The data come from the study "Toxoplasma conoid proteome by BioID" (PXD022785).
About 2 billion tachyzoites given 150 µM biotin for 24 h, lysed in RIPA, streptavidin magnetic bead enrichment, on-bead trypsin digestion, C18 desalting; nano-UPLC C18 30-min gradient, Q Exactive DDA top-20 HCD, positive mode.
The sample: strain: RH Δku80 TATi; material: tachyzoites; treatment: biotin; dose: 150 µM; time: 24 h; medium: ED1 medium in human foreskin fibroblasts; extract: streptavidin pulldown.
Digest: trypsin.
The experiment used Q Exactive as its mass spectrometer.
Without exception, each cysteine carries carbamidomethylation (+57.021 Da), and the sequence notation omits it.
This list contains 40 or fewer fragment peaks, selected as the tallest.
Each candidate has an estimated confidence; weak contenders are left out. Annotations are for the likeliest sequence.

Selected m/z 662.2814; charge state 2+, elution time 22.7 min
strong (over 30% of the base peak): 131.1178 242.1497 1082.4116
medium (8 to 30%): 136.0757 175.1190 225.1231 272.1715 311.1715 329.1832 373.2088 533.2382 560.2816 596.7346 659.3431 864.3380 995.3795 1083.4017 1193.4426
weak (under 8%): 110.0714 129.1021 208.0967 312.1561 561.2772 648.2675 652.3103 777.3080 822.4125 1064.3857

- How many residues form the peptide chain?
  11 residues long.

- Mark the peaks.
  373.21: y3 +PEK
533.24: y4 +C
648.27: y5 +D
777.31: y6 +E
864.34: y7 +S
995.38: y8 +M
1082.41: y9 +S
242.15: b2 +LQ
329.18: b3 +S
129.10: y1-H2O
1193.44: y10-NH3
596.73: y10-H2O^2
225.12: b2-NH3
311.17: b3-H2O
312.16: b3-NH3

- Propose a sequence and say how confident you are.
    LQSMSEDCPEK | very high, 99%